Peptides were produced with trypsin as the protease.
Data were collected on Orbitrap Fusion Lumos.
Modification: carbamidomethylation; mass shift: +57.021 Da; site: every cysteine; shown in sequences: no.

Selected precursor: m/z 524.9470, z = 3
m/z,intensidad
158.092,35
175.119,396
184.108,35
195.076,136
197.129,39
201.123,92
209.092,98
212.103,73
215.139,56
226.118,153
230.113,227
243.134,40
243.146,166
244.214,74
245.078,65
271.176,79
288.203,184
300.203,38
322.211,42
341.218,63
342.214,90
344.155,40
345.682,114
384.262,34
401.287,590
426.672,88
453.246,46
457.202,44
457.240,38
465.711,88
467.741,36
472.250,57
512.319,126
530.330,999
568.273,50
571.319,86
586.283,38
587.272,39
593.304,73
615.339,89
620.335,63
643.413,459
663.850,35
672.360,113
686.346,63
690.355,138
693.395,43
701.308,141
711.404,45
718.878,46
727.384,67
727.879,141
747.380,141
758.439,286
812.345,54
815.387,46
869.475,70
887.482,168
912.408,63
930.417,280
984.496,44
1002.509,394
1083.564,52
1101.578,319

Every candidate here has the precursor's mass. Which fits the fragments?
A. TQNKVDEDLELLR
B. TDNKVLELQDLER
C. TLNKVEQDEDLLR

TQNKVDEDLELLR, choice A.

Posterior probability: 99%
Fragment annotation: 158.092 (y1-17); 175.119 (y1); 212.103 (b2-18); 215.139 (LE-28 internal); 230.113 (b2); 243.134 (LE internal); 243.146 (NK internal); 245.078 (DE internal); 271.176 (y2-17); 288.203 (y2); 322.211 (y5^2+); 342.214 (NKV internal); 344.155 (b3); 384.262 (y3-17); 401.287 (y3); 457.202 (b8-17^2+); 457.240 (NKVD internal); 465.711 (b8^2+); 472.250 (b4); 512.319 (y4-18); 530.330 (y4); 571.319 (b5); 615.339 (y10^2+); 643.413 (y5); 663.850 (y11-17^2+); 672.360 (y11^2+); 686.346 (b6); 727.384 (y12-18^2+); 727.879 (y12-17^2+); 758.439 (y6); 815.387 (b7); 869.475 (y7-18); 887.482 (y7); 912.408 (b8-18); 930.417 (b8); 984.496 (y8-18); 1002.509 (y8); 1083.564 (y9-18); 1101.578 (y9)
Likely co-fragmented peptide: TKPSPVTLGPGDFVR (3+), giving 593.304 (y5); 690.355 (y6); 711.404 (b7); 747.380 (y7)